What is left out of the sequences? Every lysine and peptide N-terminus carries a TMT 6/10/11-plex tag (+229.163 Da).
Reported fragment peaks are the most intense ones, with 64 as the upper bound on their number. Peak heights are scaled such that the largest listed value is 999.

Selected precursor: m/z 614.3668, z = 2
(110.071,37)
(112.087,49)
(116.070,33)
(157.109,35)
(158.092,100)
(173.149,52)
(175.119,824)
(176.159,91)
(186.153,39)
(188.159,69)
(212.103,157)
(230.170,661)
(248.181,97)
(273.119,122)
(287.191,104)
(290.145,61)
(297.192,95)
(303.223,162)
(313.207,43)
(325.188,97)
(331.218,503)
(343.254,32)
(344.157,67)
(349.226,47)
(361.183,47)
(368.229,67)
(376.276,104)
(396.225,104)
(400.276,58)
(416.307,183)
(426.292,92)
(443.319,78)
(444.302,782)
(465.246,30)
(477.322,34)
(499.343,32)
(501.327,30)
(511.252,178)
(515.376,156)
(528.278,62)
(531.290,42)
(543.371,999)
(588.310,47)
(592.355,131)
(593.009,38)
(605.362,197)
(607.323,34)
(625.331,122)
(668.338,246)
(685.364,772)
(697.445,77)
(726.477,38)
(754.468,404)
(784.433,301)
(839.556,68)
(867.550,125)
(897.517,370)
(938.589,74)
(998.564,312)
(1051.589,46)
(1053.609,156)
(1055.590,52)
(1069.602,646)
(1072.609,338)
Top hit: TIVPGGLADR
Conf.: 99%
Runners-up: none in contention
Elemental formula: C51[13C]4H95N14[15N]O16 | Mass error: +0.4 ppm | Cleavages seen: 9 of 9 | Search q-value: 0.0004
Peaks accounted for: imm(R-NH3) (112.087) | y(1)-H2O (157.109) | y(1)-NH3 (158.092) | y(1) (175.119) | int PGG (212.103) | whole tag (230.170) | y(2)-NH3 (273.119) | y(2) (290.145) | a(1) (303.223) | int PGGL (325.188) | b(1) (331.218) | y(3)-NH3 (344.157) | y(3) (361.183) | int PGGLA (396.225) | a(2) (416.307) | b(2)-H2O (426.292) | b(2) (444.302) | int PGGLAD (511.252) | a(3) (515.376) | y(5) (531.290) | b(3) (543.371) | y(6) (588.310) | precursor-H2O^2+ (605.362) | y(7)-NH3 (668.338) | y(7) (685.364) | b(5) (697.445) | a(6) (726.477) | b(6) (754.468) | y(8) (784.433) | a(7) (839.556) | b(7) (867.550) | y(9) (897.517) | b(8) (938.589) | b(9) (1053.609)

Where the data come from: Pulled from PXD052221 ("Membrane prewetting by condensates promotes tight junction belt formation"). Sample source (organism): Canis lupus familiaris. The sample: strain: MDCK-II. Proteolysis was carried out with trypsin. Acquisition was done on Orbitrap Fusion Lumos.